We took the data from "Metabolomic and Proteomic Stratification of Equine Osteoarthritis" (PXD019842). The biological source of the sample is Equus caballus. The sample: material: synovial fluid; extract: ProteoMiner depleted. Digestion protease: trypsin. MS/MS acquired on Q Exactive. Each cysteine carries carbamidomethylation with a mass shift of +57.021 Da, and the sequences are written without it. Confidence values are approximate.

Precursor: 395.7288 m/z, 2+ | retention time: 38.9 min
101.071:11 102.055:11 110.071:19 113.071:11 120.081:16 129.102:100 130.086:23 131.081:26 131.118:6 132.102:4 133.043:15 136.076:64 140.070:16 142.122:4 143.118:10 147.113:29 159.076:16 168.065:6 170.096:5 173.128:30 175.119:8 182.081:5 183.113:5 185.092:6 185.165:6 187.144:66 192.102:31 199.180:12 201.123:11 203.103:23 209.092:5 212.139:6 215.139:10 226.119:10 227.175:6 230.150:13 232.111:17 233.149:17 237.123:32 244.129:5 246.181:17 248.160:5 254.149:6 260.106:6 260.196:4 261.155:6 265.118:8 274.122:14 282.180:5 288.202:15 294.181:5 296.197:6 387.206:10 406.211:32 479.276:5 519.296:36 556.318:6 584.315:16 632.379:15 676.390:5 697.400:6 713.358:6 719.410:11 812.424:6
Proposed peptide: ASLLCVK
How sure: 99%
PTMs: only the fixed ones
Precursor error: +1.5 ppm
Intensity explained: 35%
Organism: Equus caballus
Neutral mass: 789.443 Da
Specificity: one end was not made by the enzyme
Order not shown by the fragments: none
Fragment ions:
101.071 11 unassigned
102.055 11 unassigned
110.071 19 unassigned
113.071 11 unassigned
120.081 16 unassigned
129.102 100 y1-H2O
130.086 23 y1-NH3
131.081 26 a2
131.118 6 unassigned
132.102 4 unassigned
133.043 15 imm(C(cam))
136.076 64 unassigned
140.070 16 unassigned
142.122 4 unassigned
143.118 10 unassigned
147.113 29 y1
159.076 16 b2
168.065 6 unassigned
170.096 5 unassigned
173.128 30 unassigned
175.119 8 unassigned
182.081 5 unassigned
183.113 5 unassigned
185.092 6 unassigned
185.165 6 unassigned
187.144 66 unassigned
192.102 31 unassigned
199.180 12 unassigned
201.123 11 unassigned
203.103 23 unassigned
209.092 5 unassigned
212.139 6 unassigned
215.139 10 unassigned
226.119 10 unassigned
227.175 6 unassigned
230.150 13 unassigned
232.111 17 unassigned
233.149 17 unassigned
237.123 32 unassigned
244.129 5 unassigned
246.181 17 y2
248.160 5 unassigned
254.149 6 b3-H2O
260.106 6 unassigned
260.196 4 unassigned
261.155 6 unassigned
265.118 8 unassigned
274.122 14 unassigned
282.180 5 unassigned
288.202 15 unassigned
294.181 5 unassigned
296.197 6 unassigned
387.206 10 LLC internal
406.211 32 y3
479.276 5 unassigned
519.296 36 y4
556.318 6 unassigned
584.315 16 unassigned
632.379 15 y5
676.390 5 unassigned
697.400 6 unassigned
713.358 6 unassigned
719.410 11 y6
812.424 6 unassigned